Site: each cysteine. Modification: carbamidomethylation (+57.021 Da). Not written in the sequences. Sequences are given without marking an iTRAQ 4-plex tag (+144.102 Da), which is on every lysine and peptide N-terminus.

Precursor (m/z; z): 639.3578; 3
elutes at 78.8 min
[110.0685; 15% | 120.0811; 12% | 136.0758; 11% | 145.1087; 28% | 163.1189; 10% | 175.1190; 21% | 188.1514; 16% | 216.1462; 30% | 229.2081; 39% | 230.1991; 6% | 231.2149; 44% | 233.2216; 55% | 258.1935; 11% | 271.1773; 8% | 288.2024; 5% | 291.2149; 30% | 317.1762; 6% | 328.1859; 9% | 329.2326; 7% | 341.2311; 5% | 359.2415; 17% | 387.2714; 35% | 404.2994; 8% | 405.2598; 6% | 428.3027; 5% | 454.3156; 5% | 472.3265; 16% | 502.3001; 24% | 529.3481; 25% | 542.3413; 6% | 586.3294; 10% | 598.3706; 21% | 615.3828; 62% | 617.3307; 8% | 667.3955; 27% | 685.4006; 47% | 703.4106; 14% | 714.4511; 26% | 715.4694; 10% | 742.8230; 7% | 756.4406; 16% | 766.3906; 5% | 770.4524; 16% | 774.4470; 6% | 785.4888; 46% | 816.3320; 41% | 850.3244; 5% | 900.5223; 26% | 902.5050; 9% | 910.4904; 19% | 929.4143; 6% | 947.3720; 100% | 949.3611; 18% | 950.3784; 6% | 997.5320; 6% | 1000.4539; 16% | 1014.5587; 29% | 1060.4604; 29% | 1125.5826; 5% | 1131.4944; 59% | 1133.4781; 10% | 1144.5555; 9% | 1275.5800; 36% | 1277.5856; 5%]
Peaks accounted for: cleaved tag at 145.1087, y1 at 175.1190, a1 at 230.1991, b1 at 258.1935, y2-NH3 at 271.1773, y2 at 288.2024, internal VLD at 328.1859, b2-H2O at 341.2311, b2 at 359.2415, y3 at 387.2714, b3-H2O at 454.3156, b3 at 472.3265, y4 at 502.3001, b4 at 529.3481, b5-H2O at 598.3706, y5 at 615.3828, b6-H2O at 685.4006, b6 at 703.4106, y6 at 714.4511, b7-H2O at 756.4406, b7 at 774.4470, y7 at 785.4888, y8 at 900.5223, b8 at 902.5050, y9-NH3 at 997.5320, y9 at 1014.5587, y10-NH3 at 1125.5826
Match: ITIGSSAQNDAVLDVIR
Match confidence: 99%
Elemental formula: C79[13C]3H142N23[15N]O28 | Intensity explained: 42% | Cleavages seen: 15 of 16 | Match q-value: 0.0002 | From protein: Histidinol-phosphate aminotransferase (hisC, Q5F7D7) | Position in protein: 339-355 | Organism: Neisseria gonorrhoeae | Measured neutral mass: 1915.052 Da | Order taken from the database: none

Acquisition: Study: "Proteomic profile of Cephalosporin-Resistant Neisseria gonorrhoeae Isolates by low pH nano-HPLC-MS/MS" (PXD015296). Origin (species): Neisseria gonorrhoeae. Experimental condition: material: cells; medium: GC agar; time: 20 h growth; extract: whole-cell lysate, tryptic peptides; itraq channels: reference strain ATCC 49226 (114) and three cephalosporin-resistant clinical isolates (115, 116, 117). The protein sample was treated with trypsin for digestion. These spectra were measured on Q Exactive.